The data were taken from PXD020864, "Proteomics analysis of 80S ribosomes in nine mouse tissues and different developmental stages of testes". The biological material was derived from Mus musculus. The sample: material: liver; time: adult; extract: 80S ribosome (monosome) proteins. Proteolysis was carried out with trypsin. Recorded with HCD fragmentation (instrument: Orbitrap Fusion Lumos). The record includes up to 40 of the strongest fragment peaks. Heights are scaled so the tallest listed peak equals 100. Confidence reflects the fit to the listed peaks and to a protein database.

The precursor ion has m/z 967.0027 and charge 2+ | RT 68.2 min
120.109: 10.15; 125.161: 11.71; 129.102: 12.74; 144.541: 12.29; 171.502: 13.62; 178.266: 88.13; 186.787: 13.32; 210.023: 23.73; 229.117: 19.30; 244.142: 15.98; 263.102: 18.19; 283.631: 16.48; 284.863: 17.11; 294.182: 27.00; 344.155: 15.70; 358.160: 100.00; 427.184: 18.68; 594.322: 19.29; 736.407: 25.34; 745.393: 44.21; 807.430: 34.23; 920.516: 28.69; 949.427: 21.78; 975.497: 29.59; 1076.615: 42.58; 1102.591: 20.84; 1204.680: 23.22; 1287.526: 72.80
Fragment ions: 294.182 = y2 +FK; 594.322 = y4 +EK[Carbamyl]; 736.407 = y6 +AA; 807.430 = y7 +A; 920.516 = y8 +L; 358.160 = b3 +IED; 129.102 = y1-H2O; 1102.591 = y10-NH3; 344.155 = internal SQQ
Candidate peptides:
- IEDLSQQAQLAAAEK[Carbamyl]FK, doubtful, 35%